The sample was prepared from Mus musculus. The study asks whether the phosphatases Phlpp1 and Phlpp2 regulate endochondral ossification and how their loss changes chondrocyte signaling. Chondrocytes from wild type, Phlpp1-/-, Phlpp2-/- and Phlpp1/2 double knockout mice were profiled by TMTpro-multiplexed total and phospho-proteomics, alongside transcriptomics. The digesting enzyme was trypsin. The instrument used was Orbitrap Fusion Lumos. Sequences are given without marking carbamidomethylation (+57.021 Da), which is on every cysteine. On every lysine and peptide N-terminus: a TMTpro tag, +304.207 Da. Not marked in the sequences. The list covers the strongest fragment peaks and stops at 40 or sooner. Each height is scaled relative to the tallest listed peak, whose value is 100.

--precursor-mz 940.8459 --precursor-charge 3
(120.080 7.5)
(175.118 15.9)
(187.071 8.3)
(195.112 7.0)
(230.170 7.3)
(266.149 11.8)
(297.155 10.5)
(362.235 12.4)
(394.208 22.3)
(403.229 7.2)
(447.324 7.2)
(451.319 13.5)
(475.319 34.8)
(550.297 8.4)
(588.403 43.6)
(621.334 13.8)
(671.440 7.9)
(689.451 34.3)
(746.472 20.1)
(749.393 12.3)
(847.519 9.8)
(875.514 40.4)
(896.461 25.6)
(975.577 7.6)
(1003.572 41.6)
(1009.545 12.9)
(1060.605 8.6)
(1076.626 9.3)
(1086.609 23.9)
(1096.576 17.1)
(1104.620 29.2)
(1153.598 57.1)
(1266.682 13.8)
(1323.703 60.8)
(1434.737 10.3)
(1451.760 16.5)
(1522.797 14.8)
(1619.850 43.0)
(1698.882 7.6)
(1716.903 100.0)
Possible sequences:
1. GLLTGEQTPPAQGLGSLFQAFVER (firm, 99%)
Modifications: only the fixed ones; Elemental formula: C121[13C]7H203N31[15N]2O38; Monoisotopic mass: 2819.5142 Da; Bond coverage: 22 of 23; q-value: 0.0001; Source protein: Secernin-2 (Scrn2, Q8VCA8); Species: Mus musculus; Order taken from the database: V22-E23
What each peak is:
mz,ion
120.080,imm. F
175.118,y1
187.071,int(GE)
195.112,int(PP)
266.149,int(PPA)
297.155,int(PAQ)
362.235,b1
394.208,int(PPAQ)
403.229,y3
447.324,a2
475.319,b2
550.297,y4
588.403,b3
621.334,y5
671.440,b4-H2O
689.451,b4
746.472,b5
749.393,y6
847.519,a6
875.514,b6
896.461,y7
975.577,a7
1003.572,b7
1009.545,y8
1076.626,a8
1086.609,b8-H2O
1096.576,y9
1104.620,b8
1153.598,y10
1266.682,y11
1323.703,y12
1434.737,y13-NH3
1451.760,y13
1522.797,y14
1619.850,y15
1698.882,y16-H2O
1716.903,y16